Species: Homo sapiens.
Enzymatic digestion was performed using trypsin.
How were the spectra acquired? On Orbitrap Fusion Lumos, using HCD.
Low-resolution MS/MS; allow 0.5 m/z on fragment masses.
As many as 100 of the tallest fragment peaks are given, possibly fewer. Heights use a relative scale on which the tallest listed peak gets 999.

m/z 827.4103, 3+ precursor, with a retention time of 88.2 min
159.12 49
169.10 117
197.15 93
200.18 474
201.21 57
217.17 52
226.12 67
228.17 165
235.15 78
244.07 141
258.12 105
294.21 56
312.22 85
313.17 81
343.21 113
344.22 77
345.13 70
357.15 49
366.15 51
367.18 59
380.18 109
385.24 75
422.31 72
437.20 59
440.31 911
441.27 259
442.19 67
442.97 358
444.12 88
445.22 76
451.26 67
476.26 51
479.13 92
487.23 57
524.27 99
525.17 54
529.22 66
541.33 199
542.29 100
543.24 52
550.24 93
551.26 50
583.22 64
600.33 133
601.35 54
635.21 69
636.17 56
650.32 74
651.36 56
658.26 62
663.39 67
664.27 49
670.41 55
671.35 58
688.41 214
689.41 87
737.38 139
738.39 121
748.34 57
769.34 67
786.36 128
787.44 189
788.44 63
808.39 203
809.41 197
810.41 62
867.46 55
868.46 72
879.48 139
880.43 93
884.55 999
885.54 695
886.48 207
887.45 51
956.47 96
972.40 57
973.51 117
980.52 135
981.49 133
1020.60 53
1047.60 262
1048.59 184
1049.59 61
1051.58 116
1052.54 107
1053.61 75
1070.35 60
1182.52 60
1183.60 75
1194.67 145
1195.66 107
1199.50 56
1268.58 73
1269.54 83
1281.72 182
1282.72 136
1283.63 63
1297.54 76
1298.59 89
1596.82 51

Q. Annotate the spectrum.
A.
884.55,y8
440.31,y4
885.54,y8 13C
200.18,a2
442.97,y8^2+
1047.60,y9
441.27,y4 13C
688.41,y6
541.33,y5
787.44,y7
1048.59,y9 13C
1281.72,y11
228.17,b2
1194.67,y10
1282.72,y11 13C
600.33,b6
786.36,b7
343.21,y3 or b3
1195.66,y10 13C
524.27,y9^2+ or y5-17
956.47,b9
689.41,y6 13C
1269.54,b12-17
1183.60,y21^2+
1268.58,b12-18
422.31,y4-18
868.46,b8-17
769.34,b7-17
529.22,b5
583.22,b6-17
788.44,y7 13C
1182.52,b11-17
671.35,y6-17
1199.50,b11
670.41,y6-18
601.35,b6 13C
1596.82,b14
159.12,imm(W)

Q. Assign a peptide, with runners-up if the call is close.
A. NIDGEAWVANESFYPVFTPPVK
Confidence: very strong

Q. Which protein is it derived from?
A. AMP deaminase 1 (AMPD1, P23109), residues 168 to 189.

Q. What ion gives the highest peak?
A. m/z 884.55 is identified as y8, representing the last 8 residues (PVFTPPVK), charge 1+.

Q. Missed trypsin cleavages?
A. There are none.

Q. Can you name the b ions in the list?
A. b2, b5, b6, b7, b9, b11 and b14.